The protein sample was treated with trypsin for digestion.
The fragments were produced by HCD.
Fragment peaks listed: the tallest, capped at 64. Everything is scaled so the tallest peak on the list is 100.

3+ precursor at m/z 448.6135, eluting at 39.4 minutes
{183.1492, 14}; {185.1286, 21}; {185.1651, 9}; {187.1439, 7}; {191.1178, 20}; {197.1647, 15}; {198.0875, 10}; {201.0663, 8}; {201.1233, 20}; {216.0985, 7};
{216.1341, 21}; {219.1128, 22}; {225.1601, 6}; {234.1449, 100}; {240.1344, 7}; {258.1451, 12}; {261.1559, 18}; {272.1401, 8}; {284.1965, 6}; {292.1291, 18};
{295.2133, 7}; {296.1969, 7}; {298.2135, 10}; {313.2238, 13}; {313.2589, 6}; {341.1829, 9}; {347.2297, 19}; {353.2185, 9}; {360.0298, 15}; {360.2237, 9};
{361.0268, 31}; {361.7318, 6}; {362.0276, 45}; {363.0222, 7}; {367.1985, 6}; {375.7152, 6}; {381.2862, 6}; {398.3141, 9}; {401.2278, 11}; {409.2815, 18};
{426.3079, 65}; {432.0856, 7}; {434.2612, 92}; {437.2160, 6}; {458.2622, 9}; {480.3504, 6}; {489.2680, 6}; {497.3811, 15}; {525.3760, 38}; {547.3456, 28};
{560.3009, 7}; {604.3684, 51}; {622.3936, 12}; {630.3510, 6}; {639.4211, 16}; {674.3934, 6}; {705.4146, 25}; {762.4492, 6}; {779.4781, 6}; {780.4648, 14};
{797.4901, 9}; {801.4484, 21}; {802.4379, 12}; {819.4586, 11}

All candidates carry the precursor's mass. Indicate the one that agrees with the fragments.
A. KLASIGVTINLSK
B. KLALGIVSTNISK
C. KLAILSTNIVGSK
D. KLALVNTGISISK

D fits best.

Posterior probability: 0.99
Explained peaks: y2 234.1449, y4 434.2612, b4 426.3079, y6 604.3684, b5 525.3760, y5 547.3456, y7 705.4146, y2-H2O 216.1341, y8-H2O 801.4484, internal-LA 185.1286, internal-IS 201.1233, y3 347.2297, b4-NH3 409.2815, b6 639.4211, a5 497.3811, b8-NH3 780.4648, b3 313.2238, b6-NH3 622.3936, y8-NH3 802.4379, internal-GIS 258.1451, y8-H2O²⁺ 401.2278, y8 819.4586, internal-LAL 298.2135, internal-NT-H2O 198.0875, a4 398.3141, b8 797.4901, b3-NH3 296.1969, internal-GIS-H2O 240.1344, b3-H2O 295.2133, internal-NT 216.0985, b7-H2O²⁺ 361.7318, b8-H2O 779.4781, internal-ALV 284.1965, b2-NH3 225.1601